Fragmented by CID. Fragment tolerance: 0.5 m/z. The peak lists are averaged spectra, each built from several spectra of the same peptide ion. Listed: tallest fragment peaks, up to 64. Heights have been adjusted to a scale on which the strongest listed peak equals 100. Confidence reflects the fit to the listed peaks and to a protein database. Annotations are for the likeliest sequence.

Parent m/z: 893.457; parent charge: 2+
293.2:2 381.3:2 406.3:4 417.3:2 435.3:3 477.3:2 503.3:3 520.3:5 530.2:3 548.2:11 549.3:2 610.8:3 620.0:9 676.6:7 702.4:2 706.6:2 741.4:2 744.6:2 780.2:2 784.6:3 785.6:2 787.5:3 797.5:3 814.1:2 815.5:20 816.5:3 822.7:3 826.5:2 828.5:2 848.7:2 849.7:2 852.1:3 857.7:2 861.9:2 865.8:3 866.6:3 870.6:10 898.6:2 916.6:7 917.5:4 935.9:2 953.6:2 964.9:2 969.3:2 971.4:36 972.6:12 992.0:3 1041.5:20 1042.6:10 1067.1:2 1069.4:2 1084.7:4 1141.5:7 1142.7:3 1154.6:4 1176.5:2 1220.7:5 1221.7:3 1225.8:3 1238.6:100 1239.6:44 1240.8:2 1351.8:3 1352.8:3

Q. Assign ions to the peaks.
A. 381.3 -> y3 | 870.6 -> y7 | 971.4 -> y8 | 1084.7 -> y9 | 1238.6 -> y11 | 620.0 -> y11²⁺ | 1351.8 -> y12 | 676.6 -> y12²⁺ | 822.7 -> y14²⁺ | 435.3 -> b4 | 548.2 -> b5 | 702.4 -> b7 | 815.5 -> b8 | 916.6 -> b9 | 1220.7 -> y11-H2O | 530.2 -> b5-H2O | 797.5 -> b8-H2O | 898.6 -> b9-H2O | 520.3 -> a5 | 787.5 -> a8 | 549.3 -> b5 iso1 | 816.5 -> b8 iso1 | 917.5 -> b9 iso1 | 972.6 -> y8 iso1 | 1239.6 -> y11 iso1

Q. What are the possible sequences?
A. AAYELPGLTPYTQSFK
Certainty: 99%

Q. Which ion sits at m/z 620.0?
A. Ion y11²⁺ is the peak at m/z 620.0: the last 11 residues (PGLTPYTQSFK), charge 2+.

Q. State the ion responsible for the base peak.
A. The ion at m/z 1238.6 is y11, corresponding to the last 11 residues (PGLTPYTQSFK), charge 1+.